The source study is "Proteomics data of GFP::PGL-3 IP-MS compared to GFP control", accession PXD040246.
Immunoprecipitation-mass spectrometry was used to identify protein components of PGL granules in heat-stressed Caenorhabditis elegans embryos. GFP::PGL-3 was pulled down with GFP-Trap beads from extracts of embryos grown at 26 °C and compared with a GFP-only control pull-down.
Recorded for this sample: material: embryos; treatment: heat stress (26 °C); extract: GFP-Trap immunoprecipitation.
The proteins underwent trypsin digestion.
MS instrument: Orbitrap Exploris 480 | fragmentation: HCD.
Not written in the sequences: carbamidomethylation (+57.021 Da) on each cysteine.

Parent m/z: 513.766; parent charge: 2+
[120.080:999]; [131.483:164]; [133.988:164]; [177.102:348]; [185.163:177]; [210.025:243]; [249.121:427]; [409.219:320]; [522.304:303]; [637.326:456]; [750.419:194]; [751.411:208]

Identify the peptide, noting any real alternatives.
- EFLDIFSR (confidence 99%)

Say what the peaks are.
y(3) +FSR at 409.219, y(4) +I at 522.304, y(5) +D at 637.326, y(6) +L at 750.419, a(2) at 249.121, imm F at 120.080

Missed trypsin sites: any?
It has none.

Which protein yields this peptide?
Cyclin-T1.2 (cit-1.2, P34424), residues 261 to 268.

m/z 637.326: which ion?
m/z 637.326 is y(5): the last 5 residues (DIFSR), charge 1+.

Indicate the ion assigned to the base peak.
Identity of m/z 120.080: imm F - the immonium ion of phenylalanine.